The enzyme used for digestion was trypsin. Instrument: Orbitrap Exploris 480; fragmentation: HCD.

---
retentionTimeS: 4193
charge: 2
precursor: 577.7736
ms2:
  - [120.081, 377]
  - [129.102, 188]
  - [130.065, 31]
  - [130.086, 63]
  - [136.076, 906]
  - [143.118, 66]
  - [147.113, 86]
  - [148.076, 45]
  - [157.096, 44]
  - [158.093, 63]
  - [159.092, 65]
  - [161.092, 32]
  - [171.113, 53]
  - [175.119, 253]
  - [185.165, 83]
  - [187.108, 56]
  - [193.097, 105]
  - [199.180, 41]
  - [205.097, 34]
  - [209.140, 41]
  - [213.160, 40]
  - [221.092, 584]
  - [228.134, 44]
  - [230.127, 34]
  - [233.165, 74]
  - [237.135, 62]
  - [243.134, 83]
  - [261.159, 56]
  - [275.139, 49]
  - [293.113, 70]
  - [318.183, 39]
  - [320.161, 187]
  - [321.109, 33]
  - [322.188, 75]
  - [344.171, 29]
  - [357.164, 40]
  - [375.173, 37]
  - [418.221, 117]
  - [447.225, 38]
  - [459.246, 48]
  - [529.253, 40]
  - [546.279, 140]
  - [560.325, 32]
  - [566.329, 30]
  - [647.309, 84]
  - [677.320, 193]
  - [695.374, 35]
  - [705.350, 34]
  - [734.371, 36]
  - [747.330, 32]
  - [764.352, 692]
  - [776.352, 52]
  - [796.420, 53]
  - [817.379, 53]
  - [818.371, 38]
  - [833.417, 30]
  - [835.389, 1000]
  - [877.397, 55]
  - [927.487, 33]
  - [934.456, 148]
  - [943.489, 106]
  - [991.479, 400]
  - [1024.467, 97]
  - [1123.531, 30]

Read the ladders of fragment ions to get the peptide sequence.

For precursor m/z 577.7736 and charge 2+: neutral mass 1153.533 Da.

Start at 19.018 (water plus a proton) and follow the y series from the C-terminus:
y1 175.119: +156.101 = R
y3 418.221: +243.102 = perhaps D + K, or D + Q, or E + N, or G + W (order unknown)
y4 546.279: +128.058 = Q
y5 677.320: +131.041 = M
y6 764.352: +87.032 = S
y7 835.389: +71.037 = A
y8 934.456: +99.067 = V
y9 991.479: +57.023 = G
Subtract the last y ion from the whole peptide (MH+): 163.06 = Y

b ions in order from the N-terminus, measured from a proton (1.007):
b2 221.092: +220.085 = perhaps G + Y (order unknown)
b3 320.161: +99.069 = V

These singly charged ions give only part of the sequence: YGVASMQ[243.102]R.

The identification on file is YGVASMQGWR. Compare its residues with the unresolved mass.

243.102 = GW (calculated 243.101)
The whole peptide comes to 1153.534 Da, against 1153.533 measured.

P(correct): 99%
Interpreted peaks:
mz,ion
175.119,y1
418.221,y3
546.279,y4
677.320,y5
764.352,y6
835.389,y7
934.456,y8
991.479,y9
221.092,b2
320.161,b3
158.093,y1-NH3
344.171,y2-NH3
529.253,y4-NH3
747.330,y6-NH3
817.379,y7-H2O
193.097,a2
129.102,GV-CO internal
143.118,VA-CO internal
157.096,GV internal
171.113,VA internal
228.134,GVA internal
136.076,immonium Y
159.092,immonium W